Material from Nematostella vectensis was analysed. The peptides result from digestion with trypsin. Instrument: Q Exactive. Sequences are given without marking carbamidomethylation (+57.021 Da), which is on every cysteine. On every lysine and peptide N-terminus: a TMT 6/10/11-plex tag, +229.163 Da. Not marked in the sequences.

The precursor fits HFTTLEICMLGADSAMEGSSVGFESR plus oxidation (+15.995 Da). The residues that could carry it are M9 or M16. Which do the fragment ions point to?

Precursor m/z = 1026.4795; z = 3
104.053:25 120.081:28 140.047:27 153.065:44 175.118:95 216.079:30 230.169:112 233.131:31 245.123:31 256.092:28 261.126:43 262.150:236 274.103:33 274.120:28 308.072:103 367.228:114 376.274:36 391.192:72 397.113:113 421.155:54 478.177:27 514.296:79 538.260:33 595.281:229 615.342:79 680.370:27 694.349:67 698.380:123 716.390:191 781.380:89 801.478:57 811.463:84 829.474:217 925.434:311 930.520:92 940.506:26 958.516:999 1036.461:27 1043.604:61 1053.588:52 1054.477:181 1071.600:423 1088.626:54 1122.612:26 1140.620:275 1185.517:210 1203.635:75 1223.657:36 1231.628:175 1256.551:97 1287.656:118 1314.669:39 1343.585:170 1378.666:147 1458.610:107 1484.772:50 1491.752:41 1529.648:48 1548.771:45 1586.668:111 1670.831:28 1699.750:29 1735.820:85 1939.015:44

It is on M9, making the peptide HFTTLEICM(+15.99)LGADSAMEGSSVGFESR. For y11 at 1185.517, y13 at 1343.585 and b9 at 1378.666, M9 gives a match and placement on M16 gives none.

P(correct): 99%
Fragment ions:
* 104.053 = immonium M
* 120.081 = immonium F
* 175.118 = y1
* 230.169 = whole tag
* 233.131 = int M(+15.99)L-CO
* 245.123 = y2-NH3
* 256.092 = int ADS-H2O
* 261.126 = int M(+15.99)L
* 262.150 = y2
* 274.103 = int ADS
* 274.120 = int IC
* 308.072 = int CM(+15.99)
* 367.228 = b1
* 391.192 = y3
* 421.155 = int ICM(+15.99)
* 478.177 = int CM(+15.99)LG
* 514.296 = b2
* 538.260 = y4
* 595.281 = y5
* 615.342 = b3
* 694.349 = y6
* 698.380 = b4-H2O
* 716.390 = b4
* 781.380 = y7
* 801.478 = a5
* 811.463 = b5-H2O
* 829.474 = b5
* 925.434 = y9
* 930.520 = a6
* 940.506 = b6-H2O
* 958.516 = b6
* 1036.461 = y10-H2O
* 1043.604 = a7
* 1053.588 = b7-H2O
* 1054.477 = y10
* 1071.600 = b7
* 1185.517 = y11
* 1203.635 = a8
* 1231.628 = b8
* 1256.551 = y12
* 1314.669 = b9-CH4SO
* 1343.585 = y13
* 1378.666 = b9
* 1458.610 = y14
* 1484.772 = b11-CH4SO
* 1491.752 = b10
* 1529.648 = y15
* 1548.771 = b11
* 1586.668 = y16
* 1670.831 = b13-CH4SO
* 1699.750 = y17